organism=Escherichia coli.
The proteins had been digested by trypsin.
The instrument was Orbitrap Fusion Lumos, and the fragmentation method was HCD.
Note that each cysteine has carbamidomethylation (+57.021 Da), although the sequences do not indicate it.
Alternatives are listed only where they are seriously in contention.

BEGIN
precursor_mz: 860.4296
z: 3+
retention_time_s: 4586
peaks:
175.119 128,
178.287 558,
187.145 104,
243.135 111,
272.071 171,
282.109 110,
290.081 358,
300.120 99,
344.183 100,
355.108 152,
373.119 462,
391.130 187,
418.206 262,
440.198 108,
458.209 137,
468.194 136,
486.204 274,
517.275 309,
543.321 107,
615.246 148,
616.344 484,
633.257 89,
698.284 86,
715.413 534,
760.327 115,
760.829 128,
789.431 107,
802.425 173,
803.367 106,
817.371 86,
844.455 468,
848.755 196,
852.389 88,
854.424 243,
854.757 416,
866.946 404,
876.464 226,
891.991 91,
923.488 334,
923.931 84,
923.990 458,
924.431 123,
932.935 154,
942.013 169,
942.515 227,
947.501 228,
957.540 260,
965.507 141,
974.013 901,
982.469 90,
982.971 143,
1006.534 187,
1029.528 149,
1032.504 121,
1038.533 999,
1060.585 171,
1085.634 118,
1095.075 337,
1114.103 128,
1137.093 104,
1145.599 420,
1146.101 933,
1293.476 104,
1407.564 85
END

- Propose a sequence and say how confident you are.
  ECTLETLEEM[Oxidation]LEKLEVVVNER, 99%

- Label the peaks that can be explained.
    175.12 y1
  243.14 int. LE
  272.07 b2-H2O
  290.08 b2
  344.18 int. TLE
  373.12 b3-H2O
  391.13 b3
  418.21 y3
  486.20 b4-H2O
  517.28 y4
  543.32 y9++
  615.25 b5-H2O
  616.34 y5
  633.26 b5
  715.41 y6
  802.43 y13++
  844.46 y7
  854.42 p-H2O+++
  854.76 p-NH3+++
  866.95 y14++
  923.49 y15++
  923.93 b15-H2O++
  923.99 y15++ isotope
  924.43 b15-H2O++ isotope
  932.94 b15++
  942.01 y16-CH4SO++
  942.52 y16-CH4SO++ isotope
  957.54 y8
  965.51 y16-NH3++
  974.01 y16++
  982.47 b16++
  982.97 b16++ isotope
  1006.53 y17-CH4SO++
  1029.53 y17-H2O++
  1038.53 y17++
  1085.63 y9
  1095.08 y18++
  1137.09 y19-NH3++
  1145.60 y19++
  1146.10 y19++ isotope

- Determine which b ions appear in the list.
  b2, b3, b5, b15 and b16.

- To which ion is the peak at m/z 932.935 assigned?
  That peak, m/z 932.935, is b15++: the first 15 residues (ECTLETLEEMLEKLE), charge 2+.